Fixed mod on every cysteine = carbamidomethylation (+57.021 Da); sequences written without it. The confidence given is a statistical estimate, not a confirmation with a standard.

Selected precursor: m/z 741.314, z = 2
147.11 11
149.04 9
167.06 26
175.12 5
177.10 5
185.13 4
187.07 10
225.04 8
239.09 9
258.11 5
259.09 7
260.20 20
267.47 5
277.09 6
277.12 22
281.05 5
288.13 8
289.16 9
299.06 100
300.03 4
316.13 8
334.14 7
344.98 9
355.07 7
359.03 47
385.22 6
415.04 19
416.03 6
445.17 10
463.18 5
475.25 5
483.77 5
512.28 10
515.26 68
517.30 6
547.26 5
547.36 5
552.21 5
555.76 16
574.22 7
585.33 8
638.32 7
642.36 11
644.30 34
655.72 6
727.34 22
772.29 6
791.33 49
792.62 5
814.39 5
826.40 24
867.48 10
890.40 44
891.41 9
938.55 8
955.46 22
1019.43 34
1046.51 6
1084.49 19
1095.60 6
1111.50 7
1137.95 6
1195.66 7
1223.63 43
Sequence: EGFEEVM[Oxidation]EPENR
Probability: 99%
Molecular formula: C61H92N16O25S
Intensity explained: 36%
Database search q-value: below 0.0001
Measured neutral mass: 1480.613 Da
Marked peaks: 515.26 = y_4; 791.33 = y_6; 890.40 = y_7; 644.30 = y_5; 1019.43 = y_8; 826.40 = y_7-CH4SO; 1084.49 = y_9-CH4SO; 187.07 = b_2; 445.17 = b_4-H2O; 289.16 = y_2; 316.13 = b_3-H2O; 334.14 = b_3; 574.22 = b_5-H2O; 463.18 = b_4; 175.12 = y_1
Further peaks fit a co-eluting peptide: RIDTVGPQVGAELK (2+, m/z 741.92): 147.11 = y_1; 260.20 = y_2; 385.22 = b_3; 517.30 = y_5; 585.33 = b_5; 642.36 = b_6; 1223.63 = b_12

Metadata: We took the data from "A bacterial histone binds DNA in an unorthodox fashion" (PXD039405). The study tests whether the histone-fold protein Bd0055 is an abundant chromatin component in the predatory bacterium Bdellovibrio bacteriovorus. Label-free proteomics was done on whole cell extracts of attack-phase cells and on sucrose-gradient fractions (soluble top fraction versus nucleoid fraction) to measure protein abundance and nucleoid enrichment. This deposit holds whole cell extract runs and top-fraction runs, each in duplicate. Sample details: organism: Bdellovibrio bacteriovorus; material: cells; extract: whole cell extract; method: Q Exactive, HCD, 120 min gradient. The protease here was trypsin. Spectra were acquired by HCD fragmentation.